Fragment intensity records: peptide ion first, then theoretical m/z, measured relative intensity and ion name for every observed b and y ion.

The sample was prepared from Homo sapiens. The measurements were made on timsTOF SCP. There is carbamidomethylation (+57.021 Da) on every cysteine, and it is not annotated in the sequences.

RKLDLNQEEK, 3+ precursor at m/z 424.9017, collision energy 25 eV
257.161, 62 (b4++)
276.155, 100 (y2+)
285.203, 49 (b2+)
313.703, 67 (b5++)
370.724, 62 (b6++)
398.287, 28 (b3+)
405.198, 66 (y3+)
434.754, 36 (b7++)
499.275, 85 (b8++)
513.314, 62 (b4+)
533.257, 34 (y4+)
626.398, 51 (b5+)
647.299, 54 (y5+)
740.441, 68 (b6+)
760.384, 32 (y6+)

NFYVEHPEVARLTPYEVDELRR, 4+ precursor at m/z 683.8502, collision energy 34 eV
262.119, 97 (b2+)
287.177, 92 (y4++)
394.225, 80 (y6++)
425.182, 90 (b3+)
444.304, 74 (y3+)
524.250, 63 (b4+)
588.804, 7 (y9++)
639.328, 96 (y10++)
653.293, 71 (b5+)
671.831, 100 (b11++)
688.374, 59 (y5+)
787.442, 7 (y6+)
790.352, 69 (b6+)
827.423, 70 (b14++)
858.973, 90 (y14++)
923.495, 59 (y15++)
972.021, 54 (y16++)

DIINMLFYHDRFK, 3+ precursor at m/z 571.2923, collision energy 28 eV
229.118, 31 (b2+)
342.202, 35 (b3+)
450.282, 62 (y3+)
506.754, 56 (y7++)
563.296, 48 (y8++)
565.309, 40 (y4+)
574.284, 4 (b9++)
628.816, 55 (y9++)
685.837, 100 (y10++)
702.368, 22 (y5+)
742.379, 56 (y11++)
865.432, 36 (y6+)
1010.502, 29 (b8+)
1012.500, 21 (y7+)
1256.625, 23 (y9+)

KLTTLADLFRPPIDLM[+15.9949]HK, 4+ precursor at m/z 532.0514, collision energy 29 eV
431.207, 10 (y3+)
444.282, 92 (b4+)
544.291, 60 (y4+)
557.366, 22 (b5+)
561.808, 60 (y9++)
628.403, 42 (b6+)
635.342, 35 (y10++)
659.318, 36 (y5+)
691.884, 77 (y11++)
743.430, 28 (b7+)
749.398, 100 (y12++)

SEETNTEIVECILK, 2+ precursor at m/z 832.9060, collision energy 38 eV
217.082, 65 (b2+)
260.197, 71 (y2+)
346.124, 70 (b3+)
373.281, 83 (y3+)
447.172, 30 (b4+)
533.312, 100 (y4+)
561.215, 39 (b5+)
662.263, 23 (b6+)
662.354, 49 (y5+)
761.423, 64 (y6+)
791.305, 6 (b7+)
874.507, 56 (y7+)
904.389, 56 (b8+)
1003.458, 54 (b9+)
1003.549, 56 (y8+)
1104.597, 30 (y9+)
1132.500, 34 (b10+)
1218.640, 53 (y10+)
1319.688, 46 (y11+)

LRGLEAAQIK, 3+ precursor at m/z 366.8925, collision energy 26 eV
230.150, 85 (y4++)
260.197, 62 (y2+)
270.192, 69 (b2+)
327.214, 45 (b3+)
388.255, 100 (y3+)
440.298, 37 (b4+)
459.293, 49 (y4+)
530.330, 73 (y5+)
569.341, 50 (b5+)
640.378, 52 (b6+)
659.372, 67 (y6+)
772.456, 65 (y7+)

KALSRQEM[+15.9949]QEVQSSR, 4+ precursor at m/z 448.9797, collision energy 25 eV
349.183, 29 (y3+)
407.233, 100 (b7++)
477.242, 56 (y4+)
480.750, 5 (b8++)
544.779, 78 (b9++)
555.248, 25 (y9++)
576.310, 21 (y5+)
609.301, 46 (b10++)

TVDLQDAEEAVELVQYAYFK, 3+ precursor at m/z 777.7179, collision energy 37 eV
316.150, 84 (b3+)
429.234, 51 (b4+)
457.245, 58 (y3+)
528.282, 96 (y4+)
580.803, 81 (y9++)
672.320, 54 (b6+)
691.345, 100 (y5+)
743.357, 88 (b7+)
819.404, 60 (y6+)
872.400, 71 (b8+)
918.472, 38 (y7+)
1001.442, 78 (b9+)
1031.556, 75 (y8+)
1072.479, 43 (b10+)
1160.599, 42 (y9+)

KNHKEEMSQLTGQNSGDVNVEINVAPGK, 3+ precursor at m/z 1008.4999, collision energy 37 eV
301.187, 78 (y3+)
372.224, 61 (y4+)
585.336, 90 (y6+)
663.827, 36 (b11++)
827.462, 87 (y8+)
926.531, 50 (y9+)
992.463, 100 (b18++)

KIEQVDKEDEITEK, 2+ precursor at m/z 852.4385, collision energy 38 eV
371.229, 100 (b3+)
490.287, 54 (y4+)
598.356, 91 (b5+)
619.330, 68 (y5+)
713.383, 67 (b6+)
734.357, 78 (y6+)
841.478, 31 (b7+)
991.494, 61 (y8+)
1085.547, 37 (b9+)
1106.521, 28 (y9+)
1205.590, 54 (y10+)

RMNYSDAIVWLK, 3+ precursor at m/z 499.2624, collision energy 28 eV
260.197, 34 (y2+)
288.149, 56 (b2+)
402.192, 39 (b3+)
446.276, 41 (y3+)
545.345, 45 (y4+)
565.255, 50 (b4+)
652.287, 100 (b5+)
658.429, 41 (y5+)
729.466, 14 (y6+)
767.314, 34 (b6+)
838.351, 21 (b7+)
844.493, 8 (y7+)
931.525, 5 (y8+)
951.435, 4 (b8+)

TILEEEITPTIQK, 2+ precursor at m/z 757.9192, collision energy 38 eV
215.139, 37 (b2+)
275.171, 36 (y2+)
328.223, 35 (b3+)
388.255, 31 (y3+)
457.266, 37 (b4+)
489.303, 45 (y4+)
586.308, 30 (b5+)
586.356, 96 (y5+)
687.404, 100 (y6+)
715.351, 56 (b6+)
800.488, 48 (y7+)
828.435, 32 (b7+)
929.483, 40 (b8+)
929.530, 8 (y8+)
1058.573, 20 (y9+)
1127.583, 34 (b10+)
1187.615, 23 (y10+)
1300.699, 7 (y11+)

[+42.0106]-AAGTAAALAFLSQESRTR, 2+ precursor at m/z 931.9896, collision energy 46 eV
276.167, 51 (y2+)
343.161, 100 (b4+)
414.198, 94 (b5+)
485.235, 92 (b6+)
556.273, 41 (b7+)
740.394, 50 (b9+)
1000.546, 25 (b11+)

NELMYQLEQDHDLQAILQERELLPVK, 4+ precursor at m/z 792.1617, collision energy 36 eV
244.093, 83 (b2+)
343.234, 77 (y3+)
357.177, 94 (b3+)
488.217, 100 (b4+)
569.402, 54 (y5+)
612.869, 66 (y10++)